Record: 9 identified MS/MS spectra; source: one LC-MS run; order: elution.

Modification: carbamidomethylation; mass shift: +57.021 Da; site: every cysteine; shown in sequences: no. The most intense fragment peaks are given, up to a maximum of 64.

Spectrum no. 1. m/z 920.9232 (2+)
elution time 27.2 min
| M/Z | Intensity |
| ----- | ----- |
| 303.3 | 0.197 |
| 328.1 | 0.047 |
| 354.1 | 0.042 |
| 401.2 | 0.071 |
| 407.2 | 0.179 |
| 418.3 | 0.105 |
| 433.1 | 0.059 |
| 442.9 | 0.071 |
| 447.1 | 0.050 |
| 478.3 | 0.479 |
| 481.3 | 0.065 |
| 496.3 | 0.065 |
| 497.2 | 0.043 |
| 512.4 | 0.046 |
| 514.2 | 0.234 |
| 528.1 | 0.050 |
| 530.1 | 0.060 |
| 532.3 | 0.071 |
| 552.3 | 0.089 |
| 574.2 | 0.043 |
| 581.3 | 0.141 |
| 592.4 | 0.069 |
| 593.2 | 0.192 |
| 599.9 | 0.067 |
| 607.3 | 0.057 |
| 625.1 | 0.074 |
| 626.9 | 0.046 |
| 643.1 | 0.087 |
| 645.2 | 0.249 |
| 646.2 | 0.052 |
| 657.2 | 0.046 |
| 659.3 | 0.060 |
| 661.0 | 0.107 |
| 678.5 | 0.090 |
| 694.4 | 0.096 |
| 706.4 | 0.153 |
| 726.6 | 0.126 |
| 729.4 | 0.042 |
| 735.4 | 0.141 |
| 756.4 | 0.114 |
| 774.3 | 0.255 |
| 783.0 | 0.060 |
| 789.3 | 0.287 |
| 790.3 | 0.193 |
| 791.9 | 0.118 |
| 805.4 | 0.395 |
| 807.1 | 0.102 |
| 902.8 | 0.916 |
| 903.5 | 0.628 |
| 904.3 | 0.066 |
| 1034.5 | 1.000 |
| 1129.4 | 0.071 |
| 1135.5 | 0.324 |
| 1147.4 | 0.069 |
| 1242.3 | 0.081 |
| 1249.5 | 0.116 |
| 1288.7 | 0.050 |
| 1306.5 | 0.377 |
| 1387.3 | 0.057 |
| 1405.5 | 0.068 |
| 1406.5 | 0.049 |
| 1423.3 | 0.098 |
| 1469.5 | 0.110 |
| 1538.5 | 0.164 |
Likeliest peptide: EEIYGNTPNELYDQR
How sure: 99%
Also possible: none
Modified residues: none; Calculated monoisotopic mass: 1839.8275 Da; Precursor error: +2.3 ppm; Residues the ladder does not order: P8-E10, Q14-R15
Identified fragments:
y2 303.3
b3-H2O 354.1
y3-NH3 401.2
y3 418.3
b5-H2O 574.2
y4 581.3
b5 592.4
a6 678.5
y5 694.4
b6 706.4
y12^2 735.4
b7-H2O 789.3
y13^2 791.9
y6-H2O 805.4
b7 807.1
y8 1034.5
b10-H2O 1129.4
y9 1135.5
b10 1147.4
y10 1249.5
y11-H2O 1288.7
y11 1306.5
y12 1469.5
b13 1538.5

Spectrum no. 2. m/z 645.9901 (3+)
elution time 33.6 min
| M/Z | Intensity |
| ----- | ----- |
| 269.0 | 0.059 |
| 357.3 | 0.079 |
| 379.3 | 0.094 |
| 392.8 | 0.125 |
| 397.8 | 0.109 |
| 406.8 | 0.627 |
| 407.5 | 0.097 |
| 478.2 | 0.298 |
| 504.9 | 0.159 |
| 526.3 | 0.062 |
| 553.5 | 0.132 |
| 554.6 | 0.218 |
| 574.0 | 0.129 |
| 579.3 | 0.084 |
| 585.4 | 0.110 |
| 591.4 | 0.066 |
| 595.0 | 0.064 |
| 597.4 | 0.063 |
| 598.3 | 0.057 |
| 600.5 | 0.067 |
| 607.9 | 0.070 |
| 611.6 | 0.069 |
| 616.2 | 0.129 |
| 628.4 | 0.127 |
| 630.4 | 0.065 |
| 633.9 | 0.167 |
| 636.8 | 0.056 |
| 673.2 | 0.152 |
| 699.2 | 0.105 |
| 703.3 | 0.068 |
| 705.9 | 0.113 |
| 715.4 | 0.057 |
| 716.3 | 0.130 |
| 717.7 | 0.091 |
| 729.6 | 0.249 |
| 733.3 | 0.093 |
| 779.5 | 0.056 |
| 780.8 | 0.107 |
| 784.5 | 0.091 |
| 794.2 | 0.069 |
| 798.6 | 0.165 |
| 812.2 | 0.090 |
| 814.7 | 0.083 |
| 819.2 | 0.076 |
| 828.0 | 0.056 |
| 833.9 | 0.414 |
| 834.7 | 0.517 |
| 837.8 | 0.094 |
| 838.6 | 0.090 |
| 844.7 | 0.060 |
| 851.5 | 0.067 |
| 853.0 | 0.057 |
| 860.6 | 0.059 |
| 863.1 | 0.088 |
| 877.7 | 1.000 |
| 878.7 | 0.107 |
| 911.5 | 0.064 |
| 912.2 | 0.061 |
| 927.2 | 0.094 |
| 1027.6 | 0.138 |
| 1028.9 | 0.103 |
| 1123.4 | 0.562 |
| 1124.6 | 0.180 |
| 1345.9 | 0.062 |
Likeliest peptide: LNQAVAEGNGYDLLVM[Oxidation]GR
How sure: 90%
Also possible: none
Modified residues: oxidation on M16; Calculated monoisotopic mass: 1934.9520 Da; Precursor error: -1.8 ppm; Residues the ladder does not order: N2-V5, E7-L13, G17-R18
Identified fragments:
y3 379.3
y4 478.2
b5 526.3
b6-H2O 579.3
y5 591.4
b6 597.4
b12-H2O^2 607.9
b13^2 673.2
y13^2 705.9
b15^2 779.5
b16^2 853.0
y17^2 912.2
b13 1345.9

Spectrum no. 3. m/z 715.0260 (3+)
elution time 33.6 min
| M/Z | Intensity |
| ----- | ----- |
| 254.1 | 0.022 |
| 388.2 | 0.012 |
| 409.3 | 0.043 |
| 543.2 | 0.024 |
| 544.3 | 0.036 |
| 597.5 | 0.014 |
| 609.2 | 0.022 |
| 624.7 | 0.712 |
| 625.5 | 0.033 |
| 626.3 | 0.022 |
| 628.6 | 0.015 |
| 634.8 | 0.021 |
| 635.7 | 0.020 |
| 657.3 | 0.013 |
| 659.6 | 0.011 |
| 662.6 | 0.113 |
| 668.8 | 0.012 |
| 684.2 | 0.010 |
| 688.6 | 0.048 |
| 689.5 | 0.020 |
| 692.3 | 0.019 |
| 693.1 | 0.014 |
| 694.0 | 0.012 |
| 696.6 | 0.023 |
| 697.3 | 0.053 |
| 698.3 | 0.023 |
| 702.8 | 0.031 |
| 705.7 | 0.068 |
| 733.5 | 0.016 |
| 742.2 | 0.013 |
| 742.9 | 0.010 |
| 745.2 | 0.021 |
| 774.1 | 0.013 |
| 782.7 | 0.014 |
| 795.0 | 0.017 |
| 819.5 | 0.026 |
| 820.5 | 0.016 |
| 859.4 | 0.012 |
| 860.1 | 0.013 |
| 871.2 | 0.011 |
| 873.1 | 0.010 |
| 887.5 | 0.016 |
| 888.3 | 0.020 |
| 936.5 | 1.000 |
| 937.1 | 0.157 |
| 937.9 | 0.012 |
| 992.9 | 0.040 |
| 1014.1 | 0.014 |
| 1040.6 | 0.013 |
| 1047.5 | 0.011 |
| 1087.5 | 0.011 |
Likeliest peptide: ASIPGEVIPSKEFYDYEAK
How sure: 90%
Also possible: none
Modified residues: none; Calculated monoisotopic mass: 2142.0521 Da; Precursor error: +1.9 ppm; Residues the ladder does not order: A1-S2, G5-V7, I8-K19
Identified fragments:
b3-H2O 254.1
y16^3 624.7
a7 626.3
y17^3 662.6
y12^2 745.2
y15^2 888.3
y16^2 936.5
y17^2 992.9

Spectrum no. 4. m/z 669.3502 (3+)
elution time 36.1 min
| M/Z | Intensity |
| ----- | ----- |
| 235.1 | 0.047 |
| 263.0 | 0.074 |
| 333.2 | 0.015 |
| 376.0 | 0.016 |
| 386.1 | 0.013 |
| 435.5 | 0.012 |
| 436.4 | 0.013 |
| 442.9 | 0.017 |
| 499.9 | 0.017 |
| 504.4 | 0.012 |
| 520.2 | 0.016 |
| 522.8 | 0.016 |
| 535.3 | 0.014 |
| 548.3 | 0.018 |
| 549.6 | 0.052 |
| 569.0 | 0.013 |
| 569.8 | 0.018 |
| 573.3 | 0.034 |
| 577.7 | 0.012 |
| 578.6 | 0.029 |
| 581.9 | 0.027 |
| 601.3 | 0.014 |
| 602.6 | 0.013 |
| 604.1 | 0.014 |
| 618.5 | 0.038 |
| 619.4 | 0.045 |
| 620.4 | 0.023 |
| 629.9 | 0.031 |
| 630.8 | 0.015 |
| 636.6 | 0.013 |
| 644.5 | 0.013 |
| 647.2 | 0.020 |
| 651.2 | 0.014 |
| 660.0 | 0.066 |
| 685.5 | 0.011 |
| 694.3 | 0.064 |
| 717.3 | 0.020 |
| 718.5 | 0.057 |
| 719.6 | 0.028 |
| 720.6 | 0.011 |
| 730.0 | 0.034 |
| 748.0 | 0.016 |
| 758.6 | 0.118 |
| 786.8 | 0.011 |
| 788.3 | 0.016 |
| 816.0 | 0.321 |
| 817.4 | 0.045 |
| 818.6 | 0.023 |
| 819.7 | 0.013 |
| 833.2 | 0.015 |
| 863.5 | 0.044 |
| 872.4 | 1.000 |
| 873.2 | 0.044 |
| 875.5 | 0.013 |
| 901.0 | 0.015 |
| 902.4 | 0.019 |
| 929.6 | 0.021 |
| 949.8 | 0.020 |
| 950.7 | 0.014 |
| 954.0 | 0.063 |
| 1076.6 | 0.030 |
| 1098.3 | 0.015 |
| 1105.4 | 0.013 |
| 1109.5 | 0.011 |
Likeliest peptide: VYLDGAELTCLPEKELR
How sure: 99%
Also possible: none
Modified residues: only the fixed ones; Calculated monoisotopic mass: 2005.0190 Da; Precursor error: +4.9 ppm; Residues the ladder does not order: T9-L11, P12-R17
Identified fragments:
a2 235.1
b2 263.0
y9^2 573.3
b11^2 618.5
b6 619.4
b6+i 620.4
y10^2 629.9
y11^2 694.3
y12^2 730.0
y13^2 758.6
y14^2 816.0
y15-H2O^2 863.5
y15^2 872.4
y16^2 954.0

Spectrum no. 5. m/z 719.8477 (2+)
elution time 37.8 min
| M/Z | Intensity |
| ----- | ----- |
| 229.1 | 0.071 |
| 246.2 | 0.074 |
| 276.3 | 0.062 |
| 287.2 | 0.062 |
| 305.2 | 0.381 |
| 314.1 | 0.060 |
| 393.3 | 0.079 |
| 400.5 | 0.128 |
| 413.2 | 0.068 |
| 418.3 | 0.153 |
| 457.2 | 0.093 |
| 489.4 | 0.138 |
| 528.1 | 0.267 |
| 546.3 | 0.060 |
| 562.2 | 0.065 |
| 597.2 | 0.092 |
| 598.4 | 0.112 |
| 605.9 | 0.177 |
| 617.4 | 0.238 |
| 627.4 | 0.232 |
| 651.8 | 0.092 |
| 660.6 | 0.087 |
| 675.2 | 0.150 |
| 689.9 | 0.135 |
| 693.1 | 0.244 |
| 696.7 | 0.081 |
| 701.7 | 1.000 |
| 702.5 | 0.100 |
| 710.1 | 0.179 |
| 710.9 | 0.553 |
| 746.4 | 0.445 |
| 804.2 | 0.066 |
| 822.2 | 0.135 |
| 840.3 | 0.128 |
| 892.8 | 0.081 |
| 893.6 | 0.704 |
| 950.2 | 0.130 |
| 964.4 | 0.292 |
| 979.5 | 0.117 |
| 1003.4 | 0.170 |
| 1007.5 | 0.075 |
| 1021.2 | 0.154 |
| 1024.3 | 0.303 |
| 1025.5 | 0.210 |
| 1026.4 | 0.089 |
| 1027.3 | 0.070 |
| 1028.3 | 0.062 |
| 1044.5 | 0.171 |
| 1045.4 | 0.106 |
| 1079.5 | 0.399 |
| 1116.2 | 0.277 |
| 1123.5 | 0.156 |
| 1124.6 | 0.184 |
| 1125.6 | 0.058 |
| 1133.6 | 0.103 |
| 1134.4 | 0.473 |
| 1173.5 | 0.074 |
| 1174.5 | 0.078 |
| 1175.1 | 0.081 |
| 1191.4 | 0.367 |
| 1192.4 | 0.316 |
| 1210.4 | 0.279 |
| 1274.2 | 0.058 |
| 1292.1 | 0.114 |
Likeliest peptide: EVMDAFEQAIGTK
How sure: 99%
Also possible: none
Modified residues: none; Calculated monoisotopic mass: 1437.6810 Da; Precursor error: -0.1 ppm; Residues the ladder does not order: E1-V2, T12-K13
Identified fragments:
b2 229.1
y3-H2O 287.2
y3 305.2
y4 418.3
b4-H2O 457.2
y5 489.4
b5-H2O 528.1
b5 546.3
y11^2 605.9
y6 617.4
b6-H2O 675.2
b6 693.1
parent-H2O^2 710.9
y7 746.4
b7-H2O 804.2
b7 822.2
y8 893.6
b8 950.2
y9 964.4
b9-H2O 1003.4
b9 1021.2
y10 1079.5
b10 1134.4
b11-H2O 1173.5
b11-NH3 1174.5
b11 1191.4
b11+i 1192.4
y11 1210.4

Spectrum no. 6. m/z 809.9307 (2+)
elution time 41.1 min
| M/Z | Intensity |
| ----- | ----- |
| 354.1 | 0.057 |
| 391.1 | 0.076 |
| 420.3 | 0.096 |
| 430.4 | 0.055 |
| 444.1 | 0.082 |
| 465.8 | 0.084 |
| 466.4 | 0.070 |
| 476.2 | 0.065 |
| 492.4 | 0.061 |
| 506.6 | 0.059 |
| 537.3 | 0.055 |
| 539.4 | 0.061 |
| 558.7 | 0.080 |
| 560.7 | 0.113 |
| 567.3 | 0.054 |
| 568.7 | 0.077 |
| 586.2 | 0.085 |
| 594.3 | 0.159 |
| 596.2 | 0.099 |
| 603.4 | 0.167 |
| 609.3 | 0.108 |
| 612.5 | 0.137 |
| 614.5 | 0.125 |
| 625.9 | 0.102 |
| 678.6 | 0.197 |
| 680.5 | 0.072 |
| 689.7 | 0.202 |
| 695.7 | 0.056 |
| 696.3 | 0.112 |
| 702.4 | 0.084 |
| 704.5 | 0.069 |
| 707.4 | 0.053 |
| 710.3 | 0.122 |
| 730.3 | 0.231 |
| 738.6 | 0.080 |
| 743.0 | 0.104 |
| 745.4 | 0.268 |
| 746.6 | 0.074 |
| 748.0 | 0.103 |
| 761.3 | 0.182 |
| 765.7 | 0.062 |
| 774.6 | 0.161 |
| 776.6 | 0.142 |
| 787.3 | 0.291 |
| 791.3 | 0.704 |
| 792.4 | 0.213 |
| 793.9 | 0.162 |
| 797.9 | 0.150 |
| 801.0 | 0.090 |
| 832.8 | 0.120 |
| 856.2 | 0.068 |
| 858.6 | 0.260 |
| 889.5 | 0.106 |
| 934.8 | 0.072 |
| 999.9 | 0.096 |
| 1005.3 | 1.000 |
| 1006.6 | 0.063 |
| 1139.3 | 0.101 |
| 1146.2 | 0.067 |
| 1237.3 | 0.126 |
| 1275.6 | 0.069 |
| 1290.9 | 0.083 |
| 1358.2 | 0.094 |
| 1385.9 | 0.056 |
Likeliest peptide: TNIDGIFAGGDIALGGK
How sure: 99%
Also possible: none
Modified residues: none; Calculated monoisotopic mass: 1617.8362 Da; Precursor error: +6.6 ppm; Residues the ladder does not order: T1-N2, I3-D4, G5-I6, G10-K17
Identified fragments:
b4 444.1
a6 586.2
b6-H2O 596.2
b6 614.5
y15^2 702.4
y8 730.3
b7 761.3
y9 787.3
parent-H2O^2 801.0
y10 858.6
b9 889.5
y11 1005.3
y15-H2O 1385.9

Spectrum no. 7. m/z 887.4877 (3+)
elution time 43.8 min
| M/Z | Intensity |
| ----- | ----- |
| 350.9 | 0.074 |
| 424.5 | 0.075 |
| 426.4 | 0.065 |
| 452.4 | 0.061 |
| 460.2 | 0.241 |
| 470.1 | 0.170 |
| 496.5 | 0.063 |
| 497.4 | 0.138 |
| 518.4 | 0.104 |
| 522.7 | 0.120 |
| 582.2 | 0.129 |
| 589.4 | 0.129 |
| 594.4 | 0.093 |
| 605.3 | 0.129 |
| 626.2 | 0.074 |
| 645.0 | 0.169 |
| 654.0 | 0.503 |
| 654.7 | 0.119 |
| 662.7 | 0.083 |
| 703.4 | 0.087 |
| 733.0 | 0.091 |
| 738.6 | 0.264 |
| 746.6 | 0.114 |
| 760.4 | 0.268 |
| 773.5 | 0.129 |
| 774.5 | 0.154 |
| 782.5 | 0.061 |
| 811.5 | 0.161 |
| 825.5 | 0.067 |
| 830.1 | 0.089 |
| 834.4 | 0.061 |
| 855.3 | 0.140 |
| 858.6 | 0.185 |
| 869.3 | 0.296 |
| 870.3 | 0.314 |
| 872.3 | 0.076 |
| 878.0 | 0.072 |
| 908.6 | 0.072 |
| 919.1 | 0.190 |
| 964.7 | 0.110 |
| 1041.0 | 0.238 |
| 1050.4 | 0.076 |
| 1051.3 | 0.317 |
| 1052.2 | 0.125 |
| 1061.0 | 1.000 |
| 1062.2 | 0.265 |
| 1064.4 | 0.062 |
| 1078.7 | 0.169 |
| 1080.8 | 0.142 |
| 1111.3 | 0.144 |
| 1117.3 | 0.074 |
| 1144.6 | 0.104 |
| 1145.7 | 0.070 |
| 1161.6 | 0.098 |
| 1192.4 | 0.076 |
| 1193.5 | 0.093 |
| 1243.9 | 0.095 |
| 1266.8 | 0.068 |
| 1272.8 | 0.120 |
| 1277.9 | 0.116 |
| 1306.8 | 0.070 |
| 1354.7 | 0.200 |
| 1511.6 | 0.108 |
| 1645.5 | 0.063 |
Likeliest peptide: GAVNVVPTSPLFTAPPIAVNTNEPVR
How sure: 90%
Also possible: none
Modified residues: none; Calculated monoisotopic mass: 2659.4334 Da; Precursor error: +3.0 ppm; Residues the ladder does not order: G1-V6, P7-T8, F12-A14, P16-V25
Identified fragments:
b11^2 518.4
y11^2 605.3
y12^2 654.0
b8 738.6
y7-H2O 811.5
b9 825.5
y16^2 870.3
b20-H2O^2 964.7
y20^2 1061.0
b25^2 1243.9
y12 1306.8
b14 1354.7

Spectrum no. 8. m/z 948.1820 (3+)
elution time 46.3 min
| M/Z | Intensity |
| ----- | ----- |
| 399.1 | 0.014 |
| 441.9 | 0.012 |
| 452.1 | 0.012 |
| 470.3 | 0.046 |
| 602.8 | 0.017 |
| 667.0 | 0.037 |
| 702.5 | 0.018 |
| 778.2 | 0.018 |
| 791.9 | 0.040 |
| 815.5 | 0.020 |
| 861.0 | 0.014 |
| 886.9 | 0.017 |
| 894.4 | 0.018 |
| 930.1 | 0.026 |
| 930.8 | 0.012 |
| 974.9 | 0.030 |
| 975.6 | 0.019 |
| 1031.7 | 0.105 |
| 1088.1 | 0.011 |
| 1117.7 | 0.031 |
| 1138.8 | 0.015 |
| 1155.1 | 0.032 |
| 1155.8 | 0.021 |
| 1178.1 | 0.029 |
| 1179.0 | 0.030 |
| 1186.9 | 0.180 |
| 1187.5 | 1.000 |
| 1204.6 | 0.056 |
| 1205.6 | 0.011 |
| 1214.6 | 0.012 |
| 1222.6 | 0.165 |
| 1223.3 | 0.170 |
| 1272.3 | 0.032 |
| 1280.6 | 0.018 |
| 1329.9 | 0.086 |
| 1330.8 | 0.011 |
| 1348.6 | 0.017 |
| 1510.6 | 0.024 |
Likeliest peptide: LADVAPTLLDLM[Oxidation]GLAKPAQM[Oxidation]TGETLIK
How sure: 99%
Also possible: none
Modified residues: oxidation on M12 and oxidation on M20; Calculated monoisotopic mass: 2841.5232 Da; Precursor error: +0.4 ppm; Residues the ladder does not order: L1-A2, P6-L8, D10-A15, P17-K27
Identified fragments:
b5 470.3
y12^2 667.0
y22^3 791.9
y18^2 974.9
y19^2 1031.7
y22-H2O^2 1178.1
y22^2 1187.5
y11 1204.6
y11+i 1205.6
y23^2 1222.6
y24^2 1272.3
y25^2 1329.9
b15 1510.6

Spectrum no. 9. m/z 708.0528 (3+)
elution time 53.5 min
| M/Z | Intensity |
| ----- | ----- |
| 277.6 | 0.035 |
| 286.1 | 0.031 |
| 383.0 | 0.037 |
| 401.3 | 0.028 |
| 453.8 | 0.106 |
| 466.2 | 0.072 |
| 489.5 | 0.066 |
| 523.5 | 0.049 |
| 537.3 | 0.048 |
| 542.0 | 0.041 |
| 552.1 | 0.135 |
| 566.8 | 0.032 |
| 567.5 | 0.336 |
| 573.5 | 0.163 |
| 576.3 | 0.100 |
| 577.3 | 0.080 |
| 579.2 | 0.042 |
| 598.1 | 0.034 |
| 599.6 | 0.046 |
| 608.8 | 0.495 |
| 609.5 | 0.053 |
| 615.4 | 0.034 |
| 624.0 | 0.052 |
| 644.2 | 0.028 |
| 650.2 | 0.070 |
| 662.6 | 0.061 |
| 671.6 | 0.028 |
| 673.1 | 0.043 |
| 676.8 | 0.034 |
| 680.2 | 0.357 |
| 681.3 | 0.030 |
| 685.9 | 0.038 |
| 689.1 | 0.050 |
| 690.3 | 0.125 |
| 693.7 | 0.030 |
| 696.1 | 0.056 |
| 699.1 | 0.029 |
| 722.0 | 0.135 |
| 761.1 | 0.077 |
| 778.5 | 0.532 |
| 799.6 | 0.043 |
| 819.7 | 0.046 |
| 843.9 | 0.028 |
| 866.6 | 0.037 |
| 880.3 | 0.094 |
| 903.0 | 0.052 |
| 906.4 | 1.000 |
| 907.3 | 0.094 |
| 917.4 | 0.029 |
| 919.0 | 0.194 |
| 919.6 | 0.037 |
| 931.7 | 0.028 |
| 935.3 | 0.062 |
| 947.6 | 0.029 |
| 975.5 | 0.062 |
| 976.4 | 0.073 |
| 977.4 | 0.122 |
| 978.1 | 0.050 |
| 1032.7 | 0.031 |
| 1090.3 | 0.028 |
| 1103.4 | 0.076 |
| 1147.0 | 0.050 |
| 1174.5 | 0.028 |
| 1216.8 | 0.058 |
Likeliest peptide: GIDPALLPVVGIAPEWMSEK
How sure: 90%
Also possible: none
Modified residues: none; Calculated monoisotopic mass: 2121.1180 Da; Precursor error: +8.7 ppm; Residues the ladder does not order: G1-D3, A5-L6, L7-V9, P14-E15, W16-M17, S18-K20
Identified fragments:
b3 286.1
b4 383.0
y7^2 453.8
b6 567.5
b12^2 573.5
b13^2 608.8
y11^2 624.0
y5 680.2
y5+i 681.3
y13^2 or b15^2 722.0
y14^2 778.5
b17^2 880.3
y7 906.4
y7+i 907.3
y17^2 919.0
b10 975.5
y8 977.4
b11 1032.7
b13 1216.8

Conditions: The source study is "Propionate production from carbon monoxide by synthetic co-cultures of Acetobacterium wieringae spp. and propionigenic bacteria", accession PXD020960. The study's record names Acetobacterium wieringae and Anaerotignum neopropionicum DSM 3847. Experimental condition: strain: Acetobacterium wieringae strain JM + Anaerotignum neopropionicum DSM 3847; material: cell pellet; treatment: carbon monoxide with 20 mM acetate; medium: basal medium with 1 mM formate, 0.1 g/L yeast extract, 20 mM acetate, CO/N2/CO2 (50:30:20) headspace; time: day 15; extract: SDS lysate, in-gel trypsin digest; fraction: gel slice 2. Proteins were cut into peptides with trypsin. Data were collected with CID fragmentation on LTQ Orbitrap. MS2 resolution: low (0.5 m/z tolerance).